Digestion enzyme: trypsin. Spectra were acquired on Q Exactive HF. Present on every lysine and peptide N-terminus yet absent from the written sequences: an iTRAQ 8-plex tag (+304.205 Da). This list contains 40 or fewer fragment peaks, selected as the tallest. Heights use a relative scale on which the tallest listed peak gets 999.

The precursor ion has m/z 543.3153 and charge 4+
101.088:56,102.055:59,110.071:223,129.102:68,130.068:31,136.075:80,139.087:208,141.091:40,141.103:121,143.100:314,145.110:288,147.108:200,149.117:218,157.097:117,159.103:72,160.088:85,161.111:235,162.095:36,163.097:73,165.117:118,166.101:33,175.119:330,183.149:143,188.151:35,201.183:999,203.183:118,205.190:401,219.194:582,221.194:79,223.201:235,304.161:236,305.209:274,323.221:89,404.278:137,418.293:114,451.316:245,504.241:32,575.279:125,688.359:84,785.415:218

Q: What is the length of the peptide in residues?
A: Residues: 13.

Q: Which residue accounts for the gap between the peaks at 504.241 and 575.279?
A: The peaks are 71.038 apart, matching alanine (A) with residue mass 71.037.

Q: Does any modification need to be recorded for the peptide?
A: None.

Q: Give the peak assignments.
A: 175.119 y1 +R, 304.161 y2 +E, 504.241 y4 +AE, 575.279 y5 +A, 688.359 y6 +I, 785.415 y7 +P, 102.055 immonium E, 136.075 immonium Y

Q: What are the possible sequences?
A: RYDTLKPIAAEER, probability 99%

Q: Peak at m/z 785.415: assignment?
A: For m/z 785.415, the assignment is y7: the last 7 residues (PIAAEER), charge 1+.